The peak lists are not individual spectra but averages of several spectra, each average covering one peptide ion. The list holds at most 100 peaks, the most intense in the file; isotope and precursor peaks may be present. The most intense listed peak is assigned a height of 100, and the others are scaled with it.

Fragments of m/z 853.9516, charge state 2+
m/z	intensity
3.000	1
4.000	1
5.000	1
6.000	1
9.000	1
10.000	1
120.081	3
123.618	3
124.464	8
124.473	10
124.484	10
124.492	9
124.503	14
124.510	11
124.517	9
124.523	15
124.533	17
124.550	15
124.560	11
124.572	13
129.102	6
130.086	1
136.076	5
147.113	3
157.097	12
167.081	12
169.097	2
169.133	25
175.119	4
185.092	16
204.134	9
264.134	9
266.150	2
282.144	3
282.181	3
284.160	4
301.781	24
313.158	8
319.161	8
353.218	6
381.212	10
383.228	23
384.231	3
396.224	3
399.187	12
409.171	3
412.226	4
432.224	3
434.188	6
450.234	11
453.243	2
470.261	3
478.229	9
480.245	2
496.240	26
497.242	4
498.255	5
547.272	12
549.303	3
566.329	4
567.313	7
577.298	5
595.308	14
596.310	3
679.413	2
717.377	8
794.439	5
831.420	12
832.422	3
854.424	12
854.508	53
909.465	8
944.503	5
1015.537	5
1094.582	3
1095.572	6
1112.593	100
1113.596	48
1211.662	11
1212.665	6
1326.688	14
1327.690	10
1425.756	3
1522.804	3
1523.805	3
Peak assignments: 147.113 y1; 204.134 y2; 319.161 y3; 434.188 y4; 547.272 y5; 717.377 y7; 831.420 y8; 944.503 y9; 1015.537 y10; 1112.593 y11; 1211.662 y12; 1326.688 y13; 1425.756 y14; 1522.804 y15; 185.092 b2; 282.144 b3; 381.212 b4; 496.240 b5; 595.308 b6; 129.102 y1-H2O; 130.086 y1-NH3; 1094.582 y11-H2O; 1095.572 y11-NH3; 167.081 b2-H2O; 264.134 b3-H2O; 478.229 b5-H2O; 577.298 b6-H2O; 157.097 a2; 353.218 a4; 567.313 a6; 169.097 internal-PA; 266.150 internal-SPV-H2O; 282.181 internal-PAI; 284.160 internal-SPV; 396.224 internal-PAIN; 399.187 internal-SPVD; 453.243 internal-PAING; 566.329 internal-PAINGI; 497.242 b5 iso1; 596.310 b6 iso1; 832.422 y8 iso1; 1113.596 y11 iso1; 1212.665 y12 iso1; 1327.690 y13 iso1; 1523.805 y15 iso1
Plausible peptides: {"PSPVDVPAINGILDDGK": "high"}
Mods: none | Theoretical neutral mass: 1705.8887 Da | Explained intensity: 56% | Backbone bonds with an ion: 14 of 16 | From protein: Elongation factor G (fusA, P0A6M8) | Protein positions: 287-303 | Order taken from the database: P1-S2, G11-I12

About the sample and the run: Organism of origin: Escherichia coli. The fragmentation method was HCD.